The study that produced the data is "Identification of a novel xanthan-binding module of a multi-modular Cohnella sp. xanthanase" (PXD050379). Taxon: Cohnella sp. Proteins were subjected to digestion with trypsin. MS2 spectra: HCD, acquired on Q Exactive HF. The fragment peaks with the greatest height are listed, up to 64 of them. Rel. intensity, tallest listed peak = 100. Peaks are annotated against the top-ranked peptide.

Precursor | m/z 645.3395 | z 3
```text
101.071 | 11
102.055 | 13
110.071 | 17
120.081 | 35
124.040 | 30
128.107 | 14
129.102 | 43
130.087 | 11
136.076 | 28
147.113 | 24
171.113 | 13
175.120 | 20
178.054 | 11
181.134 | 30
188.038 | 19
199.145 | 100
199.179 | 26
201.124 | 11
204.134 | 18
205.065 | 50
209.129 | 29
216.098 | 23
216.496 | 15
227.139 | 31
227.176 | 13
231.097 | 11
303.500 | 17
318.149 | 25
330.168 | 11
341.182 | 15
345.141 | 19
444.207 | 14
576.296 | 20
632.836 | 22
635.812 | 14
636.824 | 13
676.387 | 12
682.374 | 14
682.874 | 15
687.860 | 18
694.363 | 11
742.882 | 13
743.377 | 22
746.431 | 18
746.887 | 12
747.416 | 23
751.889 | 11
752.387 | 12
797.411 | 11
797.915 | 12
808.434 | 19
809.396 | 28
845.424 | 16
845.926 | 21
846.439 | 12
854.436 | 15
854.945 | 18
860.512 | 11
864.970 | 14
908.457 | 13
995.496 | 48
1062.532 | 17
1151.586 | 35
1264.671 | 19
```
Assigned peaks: 199.145 = a2, 995.496 = y9, 129.102 = y1-H2O, 1151.586 = y11, 227.139 = b2, 209.129 = b2-H2O, 809.396 = y7, 147.113 = y1, 632.836 = y12 2+, 845.926 = y16-NH3 2+, 576.296 = y11 2+, 1264.671 = y12, 345.141 = internal NTE, 110.071 = imm. H, 845.424 = y16-H2O 2+, 682.874 = y13 2+ M+1, 341.182 = b3, 854.436 = y16 2+, 444.207 = internal NTEV, 682.374 = y13 2+, 102.055 = imm. E, 908.457 = y8, 797.915 = y15 2+ M+1, 746.887 = y14 2+, 797.411 = y15 2+, 330.168 = internal TEV, 694.363 = y6, 130.087 = y1-NH3
Top candidate: (ac)-ALNTEVLGVSVDSVHSHK
Assignment confidence: 0.75
Observed mass: 1932.997 Da